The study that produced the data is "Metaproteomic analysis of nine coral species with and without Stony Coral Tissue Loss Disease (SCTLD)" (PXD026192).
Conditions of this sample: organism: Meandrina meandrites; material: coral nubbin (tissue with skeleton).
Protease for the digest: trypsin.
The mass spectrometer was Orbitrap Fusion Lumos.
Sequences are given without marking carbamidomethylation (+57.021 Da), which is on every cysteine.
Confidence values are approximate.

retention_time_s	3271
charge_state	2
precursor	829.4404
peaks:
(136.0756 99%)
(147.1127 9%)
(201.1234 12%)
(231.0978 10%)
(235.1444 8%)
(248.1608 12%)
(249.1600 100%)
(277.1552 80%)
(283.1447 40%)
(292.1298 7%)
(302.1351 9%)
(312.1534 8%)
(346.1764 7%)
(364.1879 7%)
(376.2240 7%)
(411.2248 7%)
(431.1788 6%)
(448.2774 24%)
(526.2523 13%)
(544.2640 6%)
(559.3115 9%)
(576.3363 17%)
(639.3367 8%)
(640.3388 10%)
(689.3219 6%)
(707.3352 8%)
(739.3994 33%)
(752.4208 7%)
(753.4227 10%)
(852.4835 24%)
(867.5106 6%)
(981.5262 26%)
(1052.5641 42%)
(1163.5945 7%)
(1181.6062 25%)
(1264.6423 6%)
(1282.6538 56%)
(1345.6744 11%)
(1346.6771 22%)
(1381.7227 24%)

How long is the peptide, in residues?
It contains 14 residues.

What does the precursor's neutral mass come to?
With 1.00728 as the proton mass, (m/z − 1.00728) × 2 = 1656.866 Da.

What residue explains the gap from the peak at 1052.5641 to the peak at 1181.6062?
Delta = 129.0421; match: glutamate (E) (residue mass 129.0426).

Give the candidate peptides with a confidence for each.
LYVTEAELYQSLTK
Confidence in the match: 0.99

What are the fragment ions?
136.0756 = immonium Y | 147.1127 = y1 | 201.1234 = internal VT | 231.0978 = internal TE | 248.1608 = y2 | 249.1600 = a2 | 277.1552 = b2 | 292.1298 = internal YQ | 302.1351 = internal TEA | 346.1764 = internal YVT-18 | 364.1879 = internal YVT | 376.2240 = b3 | 431.1788 = internal TEAE | 448.2774 = y4 | 559.3115 = y5-17 | 576.3363 = y5 | 739.3994 = y6 | 852.4835 = y7 | 981.5262 = y8 | 1052.5641 = y9 | 1163.5945 = y10-18 | 1181.6062 = y10 | 1264.6423 = y11-18 | 1282.6538 = y11 | 1381.7227 = y12

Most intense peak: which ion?
The identity of the m/z 249.1600 peak is a2: the first 2 residues (LY), charge 1+, minus CO.

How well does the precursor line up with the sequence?
Expected m/z 829.4378; deviation +3.1 ppm.

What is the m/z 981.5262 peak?
The peak at m/z 981.5262 is y8: the last 8 residues (ELYQSLTK), charge 1+.